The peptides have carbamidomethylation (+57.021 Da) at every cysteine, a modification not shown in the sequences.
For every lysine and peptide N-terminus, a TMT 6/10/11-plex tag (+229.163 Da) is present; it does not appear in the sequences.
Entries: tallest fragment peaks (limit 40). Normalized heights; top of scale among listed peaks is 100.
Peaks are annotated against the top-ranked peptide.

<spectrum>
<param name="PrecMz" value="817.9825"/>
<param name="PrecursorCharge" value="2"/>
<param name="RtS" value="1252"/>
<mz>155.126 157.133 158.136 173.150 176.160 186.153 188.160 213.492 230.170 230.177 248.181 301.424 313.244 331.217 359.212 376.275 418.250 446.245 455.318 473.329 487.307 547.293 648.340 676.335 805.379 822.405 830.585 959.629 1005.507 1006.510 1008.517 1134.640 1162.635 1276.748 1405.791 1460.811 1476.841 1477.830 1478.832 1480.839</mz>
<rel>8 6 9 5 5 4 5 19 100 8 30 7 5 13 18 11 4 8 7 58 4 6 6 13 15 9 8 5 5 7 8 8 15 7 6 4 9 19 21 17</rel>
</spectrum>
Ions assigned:
- 230.17: cleaved tag
- 331.22: a(1)
- 359.21: b(1)
- 376.28: y(1)
- 418.25: a(2)
- 446.25: b(2)
- 455.32: y(2)-H2O
- 473.33: y(2)
- 547.29: b(3)
- 648.34: a(4)
- 676.34: b(4)
- 805.38: b(5)
- 830.59: y(3)
- 959.63: y(4)
- 1134.64: a(6)
- 1162.64: b(6)
- 1276.75: y(7)
Best match: ESTEEKPK
ID confidence: 99%
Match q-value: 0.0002
Protein: Brain acid soluble protein 1 (Basp1, Q91XV3)
Location: 53-60
Organism: Mus musculus
Neutral mass: 1633.950 Da
Order taken from the database: none

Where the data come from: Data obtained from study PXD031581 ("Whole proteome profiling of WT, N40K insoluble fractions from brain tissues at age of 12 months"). Sample species: Mus musculus. Sample conditions: run type: fraction series; material: hippocampus; time: 12 months of age; extract: RIPA-insoluble fraction (8 M urea, 2% SDS); tmt mix: wild type and N40K transgenic; fraction: 30. The digesting enzyme was trypsin. Setup: Q Exactive HF, HCD.